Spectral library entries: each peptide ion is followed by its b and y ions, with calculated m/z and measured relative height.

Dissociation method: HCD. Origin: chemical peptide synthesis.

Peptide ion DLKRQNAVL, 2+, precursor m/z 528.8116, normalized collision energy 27
132.102	5	y1
229.118	11	b2
231.170	11	y2
257.161	1	b4^2
302.207	1	y3
321.190	1	b5^2
357.213	1	b3
378.212	5	b6^2
413.730	35	b7^2
414.756	12	y7^2
463.264	100	b8^2
471.298	27	y8^2
513.314	3	b4
544.309	1	y5
641.373	3	b5
700.410	7	y6
755.416	6	b6
826.453	17	b7
828.505	6	y7
925.521	6	b8

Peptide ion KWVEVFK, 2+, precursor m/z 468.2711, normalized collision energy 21
147.113	16	y1
294.181	11	y2
315.182	5	b2
393.250	10	y3
404.224	2	y6^2
414.250	3	b3
522.292	7	y4
543.293	5	b4
621.361	37	y5
642.361	8	b5
789.429	15	b6
807.440	100	y6

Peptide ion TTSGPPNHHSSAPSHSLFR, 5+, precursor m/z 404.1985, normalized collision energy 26
175.119	10	y1
203.103	31	b2
322.187	6	y2
330.185	43	y5^2
347.156	8	b4
373.701	6	y6^2
409.207	17	y11^3
422.227	60	y7^2
435.271	16	y3
454.894	20	y12^3
457.746	16	y8^2
501.262	18	y9^2
522.303	89	y4
525.259	100	y14^3
544.778	20	y10^2
557.610	53	y15^3
576.617	22	y16^3
613.307	37	y11^2
659.362	22	y5
746.394	20	y6
787.385	22	y14^2
843.447	24	y7
1088.548	5	y10

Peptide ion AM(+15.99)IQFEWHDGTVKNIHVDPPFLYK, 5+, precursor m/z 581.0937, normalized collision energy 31
147.113	25	y1
212.134	2	y3^2
219.080	42	b2
310.176	26	y2
332.164	8	b3
334.194	2	y5^2
382.721	31	y6^2
423.260	10	y3
460.222	3	b4
558.298	11	y9^2
570.329	12	y4
576.654	4	y15^3
607.291	5	b5
614.996	5	y16^3
660.683	18	y17^3
667.381	24	y5
671.861	10	y11^2
713.342	9	b18^3
722.709	15	y18^3
735.909	6	y12^2
764.434	100	y6
814.746	26	y20^3
857.432	8	y21^3
879.461	11	y7
921.991	5	y16^2
978.529	5	y8
990.521	3	y17^2
1115.588	4	y9